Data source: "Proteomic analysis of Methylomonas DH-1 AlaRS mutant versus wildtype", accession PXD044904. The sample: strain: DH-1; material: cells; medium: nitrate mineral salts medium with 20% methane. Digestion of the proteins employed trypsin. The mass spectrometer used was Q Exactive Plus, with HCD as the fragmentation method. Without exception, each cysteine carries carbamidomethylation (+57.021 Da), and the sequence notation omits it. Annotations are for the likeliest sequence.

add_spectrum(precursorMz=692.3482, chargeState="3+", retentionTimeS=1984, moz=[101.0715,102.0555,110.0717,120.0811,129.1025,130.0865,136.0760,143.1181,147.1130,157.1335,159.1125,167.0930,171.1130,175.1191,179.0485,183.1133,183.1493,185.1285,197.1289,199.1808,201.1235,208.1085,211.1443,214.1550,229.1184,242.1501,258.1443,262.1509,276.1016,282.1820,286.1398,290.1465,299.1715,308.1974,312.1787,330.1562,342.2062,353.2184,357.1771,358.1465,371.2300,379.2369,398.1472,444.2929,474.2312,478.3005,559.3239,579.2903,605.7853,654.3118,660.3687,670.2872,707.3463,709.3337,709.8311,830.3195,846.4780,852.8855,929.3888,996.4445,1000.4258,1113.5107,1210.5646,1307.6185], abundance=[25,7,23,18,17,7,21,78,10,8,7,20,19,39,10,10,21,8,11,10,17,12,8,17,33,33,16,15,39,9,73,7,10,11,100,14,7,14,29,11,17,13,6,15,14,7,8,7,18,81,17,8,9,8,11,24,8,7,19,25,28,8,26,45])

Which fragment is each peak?
175.1191 → y1 +R
312.1787 → y2 +H
670.2872 → y5 +NED
830.3195 → y6 +C
929.3888 → y7 +V
1000.4258 → y8 +A
1113.5107 → y9 +I
1210.5646 → y10 +P
605.7853 → y10^2+
1307.6185 → y11 +P
654.3118 → y11^2+
229.1184 → b2 +LD
286.1398 → b3 +G
709.3337 → y12-18^2+
709.8311 → y12-17^2+
201.1235 → a2
258.1443 → a3
143.1181 → int(GL-28)
157.1335 → int(LA-28)
171.1130 → int(GL)
183.1493 → int(PI-28)
185.1285 → int(LA)
211.1443 → int(PI)
214.1550 → int(LQ-28)
242.1501 → int(LQ)
282.1820 → int(PIA)
299.1715 → int(GLQ)
308.1974 → int(PPI)
357.1771 → int(DGLA)
379.2369 → int(PPIA)
478.3005 → int(PPIAV)
101.0715 → imm. Q
102.0555 → imm. E
110.0717 → imm. H

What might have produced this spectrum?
{"LDGLAGLQPPIAVCNEDHR": "very high"}

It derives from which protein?
mannose-1-phosphate guanylyltransferase (cpsB, A0A291IJJ0, Methylomonas koyamae), residues 43 to 61.

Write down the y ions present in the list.
y1, y2, y5, y6, y7, y8, y9, y10 and y11.

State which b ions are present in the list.
b2 and b3.

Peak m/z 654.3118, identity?
m/z 654.3118: y11^2+, the last 11 residues (PPIAVCNEDHR), charge 2+.